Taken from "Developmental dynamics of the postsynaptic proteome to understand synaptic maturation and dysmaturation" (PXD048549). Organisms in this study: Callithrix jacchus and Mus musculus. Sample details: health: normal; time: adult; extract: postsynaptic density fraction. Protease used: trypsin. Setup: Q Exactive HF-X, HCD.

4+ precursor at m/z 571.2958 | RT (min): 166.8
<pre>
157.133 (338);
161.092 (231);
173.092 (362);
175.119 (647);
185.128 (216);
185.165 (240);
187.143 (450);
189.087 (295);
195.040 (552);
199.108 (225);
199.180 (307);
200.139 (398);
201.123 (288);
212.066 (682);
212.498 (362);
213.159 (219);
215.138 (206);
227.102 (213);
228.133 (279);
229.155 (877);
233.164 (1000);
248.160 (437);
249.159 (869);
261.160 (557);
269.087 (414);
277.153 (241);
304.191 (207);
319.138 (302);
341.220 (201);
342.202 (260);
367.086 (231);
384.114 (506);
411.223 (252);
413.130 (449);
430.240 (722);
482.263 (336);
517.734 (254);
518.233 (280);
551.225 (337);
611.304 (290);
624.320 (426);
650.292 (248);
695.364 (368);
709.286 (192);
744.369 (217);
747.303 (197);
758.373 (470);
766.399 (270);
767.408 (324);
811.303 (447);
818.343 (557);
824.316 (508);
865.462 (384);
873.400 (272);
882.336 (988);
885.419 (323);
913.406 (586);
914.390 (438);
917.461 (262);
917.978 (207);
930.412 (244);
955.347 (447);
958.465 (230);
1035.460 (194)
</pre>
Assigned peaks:
m/z 175.12: y(1) +R
m/z 430.24: y(4) +PAS
m/z 624.32: y(6) +GH
m/z 695.36: y(7) +A
m/z 865.46: y(9) +GL
m/z 917.46: y(18)^2
m/z 277.15: b(2) +IY
m/z 249.16: a(2)
First choice: IYTAALNDRDQGVGLAGHPASR, probability 90%
Modified residues: none
Mass error: -1.0 ppm
Intensity explained: 16%
Backbone bonds with an ion: 7 of 21
Protein match: E3 ubiquitin-protein ligase MYCBP2 (MYCBP2, F7DD28)
Protein positions: 79-100
Taxon: Callithrix jacchus
Neutral mass: 2281.154 Da
Residues whose order the peaks leave open: I1-Y2, T3-A4, A5-V13, G14-L15, G17-H18, P19-S21